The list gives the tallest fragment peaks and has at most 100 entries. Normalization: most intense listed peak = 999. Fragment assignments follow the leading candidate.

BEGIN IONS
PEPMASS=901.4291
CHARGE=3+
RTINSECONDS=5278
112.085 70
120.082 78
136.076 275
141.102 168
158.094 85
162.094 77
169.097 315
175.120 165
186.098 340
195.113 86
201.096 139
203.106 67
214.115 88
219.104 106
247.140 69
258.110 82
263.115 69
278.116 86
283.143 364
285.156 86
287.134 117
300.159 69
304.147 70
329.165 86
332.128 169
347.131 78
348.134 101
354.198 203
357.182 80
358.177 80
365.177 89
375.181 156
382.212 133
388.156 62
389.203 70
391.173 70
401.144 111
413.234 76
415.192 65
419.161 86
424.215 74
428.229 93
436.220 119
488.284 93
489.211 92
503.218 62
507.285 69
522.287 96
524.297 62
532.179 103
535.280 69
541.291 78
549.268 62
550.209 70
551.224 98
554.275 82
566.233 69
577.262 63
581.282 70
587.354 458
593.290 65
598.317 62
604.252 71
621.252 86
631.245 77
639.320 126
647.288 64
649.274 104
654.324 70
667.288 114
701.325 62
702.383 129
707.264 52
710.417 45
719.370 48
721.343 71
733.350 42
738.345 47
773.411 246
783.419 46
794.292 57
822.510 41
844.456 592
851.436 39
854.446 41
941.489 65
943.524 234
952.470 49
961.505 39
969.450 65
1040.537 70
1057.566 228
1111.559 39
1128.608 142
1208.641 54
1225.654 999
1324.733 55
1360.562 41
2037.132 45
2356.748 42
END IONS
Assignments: y1 = 175.120, y4 = 488.284, y5 = 587.354, y6 = 702.383, y7 = 773.411, y8 = 844.456, y9 = 943.524, y10 = 1057.566, y11 = 1128.608, y12 = 1225.654, y13 = 1324.733, y2-17 = 287.134, y3-17 = 358.177, y10-17 = 1040.537, y12-17 = 1208.641, b3-17 = 332.128, b4-17 = 419.161, b6-17 = 649.274, b12-18 = 1360.562, a2 = 158.094, int(PA-28) = 141.102, int(PA) = 169.097, int(AAD) = 258.110, int(NY) = 278.116, int(PAN) = 283.143, int(ANV) = 285.156, int(AEV) = 300.159, int(VPAN) = 382.212, imm F = 120.082, imm Y = 136.076
Candidates, best first: {"ANYSMVFDSYAEVPANVAADVIAER": "probable, 90%"}
Modifications: none | Molecular formula: C119H180N30O40S | Calculated mass: 2701.2694 Da | Precursor error: -1.4 ppm | Intensity explained: 51% | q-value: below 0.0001 | Protein match: Elongation factor G (fusA, Q8NT19) | Taxon: Corynebacterium glutamicum

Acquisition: The analysed material came from Corynebacterium glutamicum ATCC 13032. Sample conditions: strain: ATCC 13032; genotype: wild type; material: cells; medium: glucose minimal medium; time: late exponential phase; treatment: regular iron; dose: 36 µM iron. Protein digestion was performed with trypsin. Source instrument: TripleTOF 6600.